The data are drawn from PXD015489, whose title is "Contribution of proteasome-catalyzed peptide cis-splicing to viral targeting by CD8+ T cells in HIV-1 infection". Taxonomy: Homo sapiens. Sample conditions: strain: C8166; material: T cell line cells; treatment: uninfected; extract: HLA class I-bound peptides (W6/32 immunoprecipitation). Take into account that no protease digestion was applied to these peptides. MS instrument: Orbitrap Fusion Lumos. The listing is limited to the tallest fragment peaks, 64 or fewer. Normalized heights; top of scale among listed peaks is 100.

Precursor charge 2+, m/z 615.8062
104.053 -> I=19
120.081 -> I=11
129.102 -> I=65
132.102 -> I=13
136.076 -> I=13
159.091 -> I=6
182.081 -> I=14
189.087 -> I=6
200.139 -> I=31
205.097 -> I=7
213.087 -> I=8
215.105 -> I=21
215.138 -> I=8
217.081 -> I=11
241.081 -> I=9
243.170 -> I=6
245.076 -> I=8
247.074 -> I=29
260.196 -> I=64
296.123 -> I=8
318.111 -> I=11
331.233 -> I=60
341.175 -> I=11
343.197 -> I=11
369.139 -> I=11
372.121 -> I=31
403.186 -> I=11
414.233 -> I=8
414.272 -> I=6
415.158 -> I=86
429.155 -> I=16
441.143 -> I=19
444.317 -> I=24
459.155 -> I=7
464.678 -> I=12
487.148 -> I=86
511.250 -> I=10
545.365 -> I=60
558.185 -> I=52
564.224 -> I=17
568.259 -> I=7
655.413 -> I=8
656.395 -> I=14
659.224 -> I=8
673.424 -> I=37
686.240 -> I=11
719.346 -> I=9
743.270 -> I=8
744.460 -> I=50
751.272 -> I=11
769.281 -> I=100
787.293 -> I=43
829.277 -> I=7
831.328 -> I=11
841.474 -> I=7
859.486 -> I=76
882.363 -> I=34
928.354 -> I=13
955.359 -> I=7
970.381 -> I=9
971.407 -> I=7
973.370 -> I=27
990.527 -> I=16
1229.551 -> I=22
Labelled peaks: 104.05 [imm(M)], 132.10 [y1+], 200.14 [int AK], 213.09 [a2+], 215.14 [int TI], 241.08 [b2+], 243.17 [y2-NH3+], 247.07 [int MD], 260.20 [y2+], 318.11 [int MDA], 331.23 [y3+], 343.20 [int QTI], 372.12 [b3+], 414.23 [int AQTI], 414.27 [int TIAK], 444.32 [y4+], 459.16 [a4+], 487.15 [b4+], 545.37 [y5+], 558.19 [b5+], 655.41 [y6-H2O+], 656.40 [y6-NH3+], 673.42 [y6+], 686.24 [b6+], 744.46 [y7+], 769.28 [b7-H2O+], 787.29 [b7+], 841.47 [y8-H2O+], 859.49 [y8+], 882.36 [b8-H2O+], 971.41 [b9+], 990.53 [y9+]
Candidate: [Gln->pyro-Glu]-QEMDAQTIAKL - 99%
Formula: C52H87N13O19S | Calculated mass: 1229.5962 Da | Cleavages seen: 9 of 10 | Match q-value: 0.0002